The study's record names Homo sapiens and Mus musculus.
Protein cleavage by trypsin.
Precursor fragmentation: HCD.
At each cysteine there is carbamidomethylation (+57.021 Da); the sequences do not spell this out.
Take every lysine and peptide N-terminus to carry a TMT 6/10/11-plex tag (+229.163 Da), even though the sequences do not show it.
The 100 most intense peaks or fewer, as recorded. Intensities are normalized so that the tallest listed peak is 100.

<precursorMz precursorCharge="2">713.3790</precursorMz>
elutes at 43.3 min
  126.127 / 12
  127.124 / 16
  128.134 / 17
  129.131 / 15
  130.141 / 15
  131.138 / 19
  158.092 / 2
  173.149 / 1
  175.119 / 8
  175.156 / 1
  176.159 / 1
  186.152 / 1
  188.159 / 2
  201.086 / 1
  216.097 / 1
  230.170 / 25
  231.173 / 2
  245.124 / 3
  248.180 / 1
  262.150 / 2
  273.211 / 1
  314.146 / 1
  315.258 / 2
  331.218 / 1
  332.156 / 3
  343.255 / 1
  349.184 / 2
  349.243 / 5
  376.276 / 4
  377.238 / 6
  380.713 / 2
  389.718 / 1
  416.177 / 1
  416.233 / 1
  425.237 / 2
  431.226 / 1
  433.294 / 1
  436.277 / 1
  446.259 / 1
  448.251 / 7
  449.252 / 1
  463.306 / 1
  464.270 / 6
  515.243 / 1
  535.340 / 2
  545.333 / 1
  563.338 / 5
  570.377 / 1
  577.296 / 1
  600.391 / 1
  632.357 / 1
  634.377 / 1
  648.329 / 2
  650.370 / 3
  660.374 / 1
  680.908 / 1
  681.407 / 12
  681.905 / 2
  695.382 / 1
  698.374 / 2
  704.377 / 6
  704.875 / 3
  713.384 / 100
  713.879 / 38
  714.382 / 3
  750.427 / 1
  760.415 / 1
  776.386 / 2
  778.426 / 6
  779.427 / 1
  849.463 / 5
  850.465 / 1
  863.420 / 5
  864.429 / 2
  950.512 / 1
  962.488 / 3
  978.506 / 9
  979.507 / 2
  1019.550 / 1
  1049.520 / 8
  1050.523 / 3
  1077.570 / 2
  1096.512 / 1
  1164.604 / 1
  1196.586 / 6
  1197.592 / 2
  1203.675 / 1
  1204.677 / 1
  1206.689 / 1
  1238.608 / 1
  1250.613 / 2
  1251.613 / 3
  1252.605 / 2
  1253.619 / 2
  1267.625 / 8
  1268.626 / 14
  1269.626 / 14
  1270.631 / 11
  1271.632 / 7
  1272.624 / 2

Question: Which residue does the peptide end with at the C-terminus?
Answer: The residue is arginine (R).

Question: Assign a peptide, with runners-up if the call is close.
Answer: FSVSQAEVSSR (0.99)

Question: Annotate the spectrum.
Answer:
* 126.127 = reporter ion
* 127.124 = reporter ion
* 128.134 = reporter ion
* 129.131 = reporter ion
* 130.141 = reporter ion
* 131.138 = reporter ion
* 158.092 = y1-NH3
* 175.119 = y1
* 201.086 = AE internal
* 216.097 = SQ internal
* 230.170 = whole tag
* 231.173 = whole tag iso1
* 245.124 = y2-NH3
* 262.150 = y2
* 332.156 = y3-NH3
* 349.184 = y3
* 349.243 = a1
* 377.238 = b1
* 416.177 = SQAE internal
* 431.226 = y4-NH3
* 436.277 = a2
* 446.259 = b2-H2O
* 448.251 = y4
* 449.252 = y4 iso1
* 464.270 = b2
* 535.340 = a3
* 545.333 = b3-H2O
* 563.338 = b3
* 577.296 = y5
* 632.357 = b4-H2O
* 648.329 = y6
* 650.370 = b4
* 704.377 = p-H2O++
* 704.875 = p-H2O++ iso1
* 760.415 = b5-H2O
* 776.386 = y7
* 778.426 = b5
* 779.427 = b5 iso1
* 849.463 = b6
* 850.465 = b6 iso1
* 863.420 = y8
* 864.429 = y8 iso1
* 950.512 = a7
* 962.488 = y9
* 978.506 = b7
* 979.507 = b7 iso1
* 1049.520 = y10
* 1050.523 = y10 iso1
* 1077.570 = b8
* 1164.604 = b9